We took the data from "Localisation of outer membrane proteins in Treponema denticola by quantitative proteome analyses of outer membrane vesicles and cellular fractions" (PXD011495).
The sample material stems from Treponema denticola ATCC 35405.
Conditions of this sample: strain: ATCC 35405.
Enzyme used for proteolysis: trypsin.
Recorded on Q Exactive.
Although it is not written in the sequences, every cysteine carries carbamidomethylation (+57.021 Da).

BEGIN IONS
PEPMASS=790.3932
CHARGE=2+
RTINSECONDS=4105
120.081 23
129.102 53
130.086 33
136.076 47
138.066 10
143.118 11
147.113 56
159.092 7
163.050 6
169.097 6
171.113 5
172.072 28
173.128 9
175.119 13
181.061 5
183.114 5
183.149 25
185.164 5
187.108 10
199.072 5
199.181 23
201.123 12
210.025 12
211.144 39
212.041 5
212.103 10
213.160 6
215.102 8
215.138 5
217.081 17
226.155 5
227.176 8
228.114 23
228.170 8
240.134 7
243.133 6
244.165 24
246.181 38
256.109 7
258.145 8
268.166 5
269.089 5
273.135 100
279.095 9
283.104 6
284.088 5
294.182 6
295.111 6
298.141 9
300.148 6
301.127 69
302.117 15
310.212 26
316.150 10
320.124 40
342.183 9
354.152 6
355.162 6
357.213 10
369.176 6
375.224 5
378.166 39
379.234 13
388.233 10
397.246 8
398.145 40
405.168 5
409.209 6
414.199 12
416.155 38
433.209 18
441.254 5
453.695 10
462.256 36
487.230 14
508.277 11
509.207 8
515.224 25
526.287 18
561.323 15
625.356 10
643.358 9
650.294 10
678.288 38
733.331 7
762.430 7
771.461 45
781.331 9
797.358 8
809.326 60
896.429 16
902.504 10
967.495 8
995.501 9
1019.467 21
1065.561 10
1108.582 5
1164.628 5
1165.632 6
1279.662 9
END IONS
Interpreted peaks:
ion	m/z
y1 +K	147.113
y2 +V	246.181
y3 +E	375.224
y4 +S	462.256
y5 +V	561.323
y7 +PL	771.461
y8 +M	902.504
y9 +Y	1065.561
y10 +V	1164.628
y11 +D	1279.662
b2 +HY	301.127
b3 +D	416.155
b4 +V	515.224
b5 +Y	678.288
b6 +M	809.326
b6^2+	405.168
b7^2+ +P	453.695
b8 +L	1019.467
y1-H2O	129.102
y1-NH3	130.086
y2-H2O	228.170
y3-H2O	357.213
b3-H2O	398.145
a2	273.135
a4	487.230
a5	650.294
a6	781.331
int. VS-H2O	169.097
int. PL-CO	183.149
int. LV-CO	185.164
int. VS	187.108
int. SE-H2O	199.072
int. PL	211.144
int. LV	213.160
int. DV	215.102
int. SE	217.081
int. YD	279.095
int. YM	295.111
int. VSE-H2O	298.141
int. PLV	310.212
int. VSE	316.150
int. MPL	342.183
int. YDV	378.166
int. PLVS	397.246
int. MPLV	441.254
int. DVYM	509.207
int. PLVSE	526.287
int. PLVSEV	625.356
imm Y	136.076
y10 iso1	1165.632
Peptide candidates:
* HYDVYMPLVSEVK (very high, 99%)
Modifications: none
Share of listed intensity explained: 68%
Bond coverage: 11 of 12
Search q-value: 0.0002
From protein: Oligopeptidase F (pepF, Q73JD6)
Residues: 327-339